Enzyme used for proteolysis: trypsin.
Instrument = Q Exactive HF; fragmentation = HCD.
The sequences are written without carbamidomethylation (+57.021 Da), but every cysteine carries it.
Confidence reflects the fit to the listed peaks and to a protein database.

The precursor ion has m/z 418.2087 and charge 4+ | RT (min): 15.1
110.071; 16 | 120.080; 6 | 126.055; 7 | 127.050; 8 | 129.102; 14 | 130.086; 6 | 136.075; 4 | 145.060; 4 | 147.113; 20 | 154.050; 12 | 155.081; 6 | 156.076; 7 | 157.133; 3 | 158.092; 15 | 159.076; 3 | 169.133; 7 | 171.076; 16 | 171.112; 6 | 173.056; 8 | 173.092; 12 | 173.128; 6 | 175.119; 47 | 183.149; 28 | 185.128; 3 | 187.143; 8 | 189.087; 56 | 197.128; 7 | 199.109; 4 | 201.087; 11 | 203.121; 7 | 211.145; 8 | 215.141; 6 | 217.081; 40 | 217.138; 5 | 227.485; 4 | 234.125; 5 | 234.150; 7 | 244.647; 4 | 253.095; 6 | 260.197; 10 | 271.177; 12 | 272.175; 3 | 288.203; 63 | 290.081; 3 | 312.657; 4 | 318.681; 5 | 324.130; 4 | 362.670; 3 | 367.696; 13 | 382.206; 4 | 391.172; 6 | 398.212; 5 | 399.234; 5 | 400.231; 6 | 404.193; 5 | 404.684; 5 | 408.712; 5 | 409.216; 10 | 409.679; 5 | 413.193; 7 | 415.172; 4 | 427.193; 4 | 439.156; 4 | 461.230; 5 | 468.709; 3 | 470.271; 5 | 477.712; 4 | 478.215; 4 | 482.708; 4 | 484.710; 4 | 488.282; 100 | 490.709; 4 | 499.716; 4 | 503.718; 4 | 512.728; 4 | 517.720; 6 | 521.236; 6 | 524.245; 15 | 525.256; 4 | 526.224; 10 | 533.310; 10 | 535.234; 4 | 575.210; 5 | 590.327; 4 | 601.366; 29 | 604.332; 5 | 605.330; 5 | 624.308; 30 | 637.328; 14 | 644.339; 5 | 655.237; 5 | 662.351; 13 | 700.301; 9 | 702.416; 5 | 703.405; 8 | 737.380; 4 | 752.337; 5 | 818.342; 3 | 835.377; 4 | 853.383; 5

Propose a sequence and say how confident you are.
1. SEADHDKNATIAELR [confident, 99%]

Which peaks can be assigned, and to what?
110.071 immonium H
155.081 internal AT-18
157.133 internal IA-28
158.092 y1-17
173.092 internal AT
175.119 y1
185.128 internal IA
187.143 internal TI-28
189.087 a2
197.128 internal TI-18
201.087 internal EA
215.141 internal TI
217.081 b2
244.647 y4^2+
253.095 internal DH
271.177 y2-17
288.203 y2
324.130 internal ADH
399.234 y3-18
439.156 internal ADHD
470.271 y4-18
484.710 b9^2+
488.282 y4
526.224 b10-18^2+
535.234 b10^2+
601.366 y5
655.237 b6
702.416 y6

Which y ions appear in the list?
y1, y2, y4, y5 and y6.

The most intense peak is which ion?
The ion observed at m/z 488.282 is y4. It represents the last 4 residues (AELR), charge 1+.

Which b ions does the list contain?
b2, b6, b9 and b10.